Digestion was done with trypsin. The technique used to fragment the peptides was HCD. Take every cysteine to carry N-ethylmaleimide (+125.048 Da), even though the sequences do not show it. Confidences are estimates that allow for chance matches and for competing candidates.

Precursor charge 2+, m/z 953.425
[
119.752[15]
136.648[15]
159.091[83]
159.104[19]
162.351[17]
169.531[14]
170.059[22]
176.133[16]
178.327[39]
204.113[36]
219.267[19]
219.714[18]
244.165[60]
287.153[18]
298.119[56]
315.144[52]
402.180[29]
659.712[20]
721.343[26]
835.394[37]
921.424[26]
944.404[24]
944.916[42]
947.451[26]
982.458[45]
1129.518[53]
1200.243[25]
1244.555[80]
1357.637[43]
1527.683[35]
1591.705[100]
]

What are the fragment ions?
y2+ (244.165), y6+ (721.343), y7+ (835.394), y8+ (982.458), y9+ (1129.518), y10+ (1244.555), y11+ (1357.637), y13+ (1591.705), b2+ (315.144), b3+ (402.180), b2-NH3+ (298.119), parent-CH4SO++ (921.424), parent-NH3++ (944.916), W immonium (159.091)

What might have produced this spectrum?
WQSM[+15.9949]LDFFNAYDQPK
Conf.: 99%

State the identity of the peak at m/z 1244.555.
m/z 1244.555 is assigned as y10+, that is, the last 10 residues (DFFNAYDQPK), charge 1+.

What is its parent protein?
RHTO0S03e01442g1_1 (RHTO0S_03e01442g, A0A061AKC2, Rhodotorula toruloides), residues 613 to 627 (other genes whose proteins hold it: 3).

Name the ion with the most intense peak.
That's y13+ at m/z 1591.705, in other words the last 13 residues (SMLDFFNAYDQPK), charge 1+.